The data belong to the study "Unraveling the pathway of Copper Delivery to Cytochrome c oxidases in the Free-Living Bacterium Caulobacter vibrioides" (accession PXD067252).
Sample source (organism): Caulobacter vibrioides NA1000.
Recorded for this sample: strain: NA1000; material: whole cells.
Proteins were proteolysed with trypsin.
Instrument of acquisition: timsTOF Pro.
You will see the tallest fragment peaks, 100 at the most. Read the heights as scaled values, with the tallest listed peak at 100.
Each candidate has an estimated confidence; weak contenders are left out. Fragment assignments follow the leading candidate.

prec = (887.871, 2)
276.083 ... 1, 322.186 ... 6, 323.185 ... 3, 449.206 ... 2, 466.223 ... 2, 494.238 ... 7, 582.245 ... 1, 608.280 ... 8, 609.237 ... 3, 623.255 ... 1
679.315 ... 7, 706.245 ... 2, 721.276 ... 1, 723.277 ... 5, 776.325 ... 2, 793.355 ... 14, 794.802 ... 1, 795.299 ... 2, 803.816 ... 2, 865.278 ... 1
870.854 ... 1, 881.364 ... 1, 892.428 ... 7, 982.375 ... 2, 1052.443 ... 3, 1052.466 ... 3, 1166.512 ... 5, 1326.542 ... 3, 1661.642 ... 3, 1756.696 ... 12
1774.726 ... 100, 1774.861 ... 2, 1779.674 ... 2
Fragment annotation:
ion	m/z
y_2+	322.186
y_4+	494.238
y_5+	608.280
y_6+	679.315
y_7+	793.355
y_8+	892.428
y_9+	1052.466
y_10+	1166.512
y_11+	1326.542
y_12++	721.276
y_14+	1661.642
b_4+	449.206
b_5+	609.237
b_6+	723.277
b_8+	982.375
y_7-NH3+	776.325
b_6-NH3+	706.245
prec+	1774.726
Candidates, best first: {"LGYDC[Carbamidomethyl]NC[Carbamidomethyl]VNANGDFR": 0.99}
Modifications: carbamidomethylation on C5 and carbamidomethylation on C7
Monoisotopic mass: 1773.7199 Da
Share of listed intensity explained: 84%
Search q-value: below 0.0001
Protein match: TonB-dependent receptor (CCNA_00451, A0A0H3C3S0)
Location: 611-625
Residues the ladder does not order: G2-Y3, G12-D13, F14-R15